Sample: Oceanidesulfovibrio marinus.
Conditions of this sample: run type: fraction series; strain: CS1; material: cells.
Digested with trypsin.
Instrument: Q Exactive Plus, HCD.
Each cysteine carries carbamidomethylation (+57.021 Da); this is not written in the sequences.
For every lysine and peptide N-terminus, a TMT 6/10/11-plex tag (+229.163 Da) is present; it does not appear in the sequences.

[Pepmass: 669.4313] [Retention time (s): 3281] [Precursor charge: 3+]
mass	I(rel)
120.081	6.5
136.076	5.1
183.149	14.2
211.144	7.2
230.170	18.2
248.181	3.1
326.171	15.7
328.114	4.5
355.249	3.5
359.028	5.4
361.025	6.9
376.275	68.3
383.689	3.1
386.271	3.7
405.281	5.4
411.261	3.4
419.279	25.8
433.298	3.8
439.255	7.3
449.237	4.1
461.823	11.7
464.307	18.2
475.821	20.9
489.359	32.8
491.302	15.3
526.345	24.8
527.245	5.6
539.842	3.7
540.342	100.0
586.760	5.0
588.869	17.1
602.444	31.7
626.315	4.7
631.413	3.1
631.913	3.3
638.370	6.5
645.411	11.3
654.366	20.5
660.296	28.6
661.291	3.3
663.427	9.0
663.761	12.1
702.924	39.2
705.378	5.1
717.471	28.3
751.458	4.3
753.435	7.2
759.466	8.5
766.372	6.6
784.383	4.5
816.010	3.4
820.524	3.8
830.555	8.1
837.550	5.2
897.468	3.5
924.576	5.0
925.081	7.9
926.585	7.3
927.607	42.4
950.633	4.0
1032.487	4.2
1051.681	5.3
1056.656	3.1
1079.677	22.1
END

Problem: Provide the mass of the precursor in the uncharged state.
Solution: 2005.272 Da; that is (m/z − 1.00728) times 3.

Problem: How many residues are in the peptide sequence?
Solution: Number of residues: 13.

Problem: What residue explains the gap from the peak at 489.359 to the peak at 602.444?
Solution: A residue mass of 113.084, that of leucine or isoleucine (L/I), matches the observed gap of 113.085.

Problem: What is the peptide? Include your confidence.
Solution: RLPLQLEPLDLIK (prob. 0.99)

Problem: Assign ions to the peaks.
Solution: y1 376.275, y2 489.359, y3 602.444, y4 717.471, y5 830.555, y6 927.607, y6^2 464.307, y7 1056.656, b1 386.271, b4^2 355.249, b5 837.550, b5^2 419.279, b6 950.633, b6^2 475.821, b7 1079.677, b7^2 540.342, b8^2 588.869, b9^2 645.411, b10^2 702.924, b11^2 759.466, b12^2 816.010, b5-NH3 820.524, a7 1051.681, parent-H2O^3 663.427, parent-NH3^3 663.761, internal-LP-CO 183.149, internal-LP 211.144, internal-PLD 326.171, internal-PLDL 439.255, whole tag 230.170
Another precursor seems to contribute: SLM[Oxidation]QPDDLILFDK/3 at m/z 670.38, with y2 491.302, y3 638.370, b4 705.378, y4 751.458, b7 1032.487